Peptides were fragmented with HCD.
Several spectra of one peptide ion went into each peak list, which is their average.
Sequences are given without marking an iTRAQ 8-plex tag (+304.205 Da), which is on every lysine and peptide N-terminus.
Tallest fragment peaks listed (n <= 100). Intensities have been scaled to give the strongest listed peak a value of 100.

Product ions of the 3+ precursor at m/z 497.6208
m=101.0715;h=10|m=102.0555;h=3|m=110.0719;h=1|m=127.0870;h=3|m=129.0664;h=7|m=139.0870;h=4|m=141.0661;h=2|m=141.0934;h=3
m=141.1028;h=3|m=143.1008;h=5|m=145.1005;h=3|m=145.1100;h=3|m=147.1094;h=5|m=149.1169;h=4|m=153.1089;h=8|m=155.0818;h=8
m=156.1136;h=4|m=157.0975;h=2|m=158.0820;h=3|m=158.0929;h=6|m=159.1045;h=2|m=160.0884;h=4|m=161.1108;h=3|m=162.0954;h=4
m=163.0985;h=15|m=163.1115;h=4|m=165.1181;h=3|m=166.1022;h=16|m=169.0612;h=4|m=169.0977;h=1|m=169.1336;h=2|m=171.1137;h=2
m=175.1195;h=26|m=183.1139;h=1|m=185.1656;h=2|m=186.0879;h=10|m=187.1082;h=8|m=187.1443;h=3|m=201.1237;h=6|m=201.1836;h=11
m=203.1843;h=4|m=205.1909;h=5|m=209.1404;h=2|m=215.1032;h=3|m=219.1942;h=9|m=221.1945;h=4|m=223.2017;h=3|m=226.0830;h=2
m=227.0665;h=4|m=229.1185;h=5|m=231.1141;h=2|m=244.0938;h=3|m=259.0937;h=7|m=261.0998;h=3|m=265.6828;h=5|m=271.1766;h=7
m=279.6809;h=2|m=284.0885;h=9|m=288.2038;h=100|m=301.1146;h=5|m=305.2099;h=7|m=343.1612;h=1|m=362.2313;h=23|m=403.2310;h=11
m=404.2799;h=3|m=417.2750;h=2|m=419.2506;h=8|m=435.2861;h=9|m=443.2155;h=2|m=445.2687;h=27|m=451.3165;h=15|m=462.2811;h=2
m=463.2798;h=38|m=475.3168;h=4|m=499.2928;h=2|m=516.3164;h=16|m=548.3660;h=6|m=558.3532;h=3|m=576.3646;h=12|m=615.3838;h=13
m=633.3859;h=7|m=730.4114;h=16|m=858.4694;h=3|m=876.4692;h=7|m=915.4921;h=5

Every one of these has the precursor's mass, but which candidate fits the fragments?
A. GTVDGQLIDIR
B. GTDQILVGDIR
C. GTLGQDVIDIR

C
Compare the matched b and y ions: 6 for A, 5 for B and 13 for C.

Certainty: 99%
Marked peaks: imm. Q at 101.0715, y1-NH3 at 158.0929, int(LG) at 171.1137, y1 at 175.1195, int(GQ) at 186.0879, int(DV-CO) at 187.1082, int(ID-CO) at 201.1237, int(DV) at 215.1032, int(ID) at 229.1185, int(QD) at 244.0938, y2-NH3 at 271.1766, y2 at 288.2038, int(GQD) at 301.1146, cleaved tag at 305.2099, int(QDV) at 343.1612, b1 at 362.2313, y3 at 403.2310, a2 at 435.2861, int(DVID) at 443.2155, b2-H2O at 445.2687, b2 at 463.2798, y4-NH3 at 499.2928, y4 at 516.3164, b3-H2O at 558.3532, b3 at 576.3646, y5 at 615.3838, b4 at 633.3859, y6 at 730.4114, y7 at 858.4694, b6 at 876.4692, y8 at 915.4921